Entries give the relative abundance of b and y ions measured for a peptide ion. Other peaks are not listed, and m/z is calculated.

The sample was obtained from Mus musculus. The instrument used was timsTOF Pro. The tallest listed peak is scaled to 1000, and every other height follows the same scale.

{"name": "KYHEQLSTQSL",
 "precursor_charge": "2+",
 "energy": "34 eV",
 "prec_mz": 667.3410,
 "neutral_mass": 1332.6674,
 "peaks": {"347.1925": [1000, "y3"],"429.2245": [586, "b3"],"448.2402": [471, "y4"],"535.2722": [333, "y5"],"558.2671": [103, "b4"],"648.3563": [333, "y6"],"686.3256": [391, "b5"],"799.4097": [552, "b6"],"886.4418": [506, "b7"],"987.4894": [689, "b8"],"1042.5164": [103, "y9"]}}

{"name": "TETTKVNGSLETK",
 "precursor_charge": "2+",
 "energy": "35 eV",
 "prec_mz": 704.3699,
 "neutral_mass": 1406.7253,
 "peaks": {"332.1452": [563, "b3"],"433.1929": [942, "b4"],"490.2871": [494, "y4"],"561.2878": [448, "b5"],"577.3192": [506, "y5"],"634.3406": [1000, "y6"],"660.3563": [644, "b6"],"748.3835": [988, "y7"],"774.3992": [126, "b7"],"831.4207": [494, "b8"],"847.4520": [942, "y8"],"918.4527": [632, "b9"],"975.5469": [954, "y9"],"1031.5367": [115, "b10"],"1076.5946": [402, "y10"]}}

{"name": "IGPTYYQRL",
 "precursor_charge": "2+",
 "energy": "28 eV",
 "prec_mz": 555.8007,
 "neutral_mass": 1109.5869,
 "peaks": {"416.2616": [291, "y3"],"532.2766": [268, "b5"],"579.3250": [838, "y4"],"695.3399": [67, "b6"],"742.3882": [1000, "y5"],"823.3985": [335, "b7"],"843.4359": [625, "y6"],"940.4887": [575, "y7"],"997.5101": [514, "y8"]}}

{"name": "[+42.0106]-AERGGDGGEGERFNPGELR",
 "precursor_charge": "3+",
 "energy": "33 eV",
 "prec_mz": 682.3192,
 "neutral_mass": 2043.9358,
 "peaks": {"474.2671": [847, "y4"],"571.3198": [682, "y5"],"587.8018": [812, "y10 2+"],"607.2632": [847, "b12 2+"],"628.2686": [659, "b6"],"709.3445": [1000, "y13 2+"],"737.8189": [894, "b14 2+"],"742.3115": [224, "b8"],"795.3688": [718, "y15 2+"],"814.8560": [824, "b16 2+"],"823.8795": [741, "y16 2+"],"832.4312": [612, "y7"],"871.3541": [412, "b9"],"879.3773": [929, "b17 2+"],"935.9194": [518, "b18 2+"]}}

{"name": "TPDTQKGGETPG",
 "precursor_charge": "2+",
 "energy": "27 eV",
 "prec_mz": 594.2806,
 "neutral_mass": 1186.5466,
 "peaks": {"543.2409": [574, "b5"],"645.3203": [833, "y7"],"671.3359": [426, "b6"],"773.3788": [667, "y8"],"785.3788": [871, "b8"],"874.4265": [333, "y9"],"914.4214": [389, "b9"],"989.4534": [593, "y10"],"1015.4691": [1000, "b10"],"1086.5062": [907, "y11"]}}

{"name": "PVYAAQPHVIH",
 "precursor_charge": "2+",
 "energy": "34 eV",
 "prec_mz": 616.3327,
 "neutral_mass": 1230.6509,
 "peaks": {"360.1918": [291, "b3"],"368.2292": [214, "y3"],"431.2289": [473, "b4"],"502.2660": [273, "b5"],"505.2881": [223, "y4"],"602.3409": [1000, "y5"],"630.3246": [291, "b6"],"730.3995": [232, "y6"],"801.4366": [255, "y7"],"864.4363": [282, "b8"],"872.4737": [477, "y8"],"963.5047": [173, "b9"],"1035.5370": [327, "y9"],"1076.5887": [345, "b10"]}}

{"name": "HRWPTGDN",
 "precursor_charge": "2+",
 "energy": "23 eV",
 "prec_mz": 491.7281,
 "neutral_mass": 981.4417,
 "peaks": {"480.2466": [1000, "b3"],"503.2096": [582, "y5"],"577.2994": [531, "b4"],"678.3470": [612, "b5"],"689.2889": [500, "y6"],"735.3685": [592, "b6"],"845.3900": [1000, "y7"],"850.3954": [326, "b7"]}}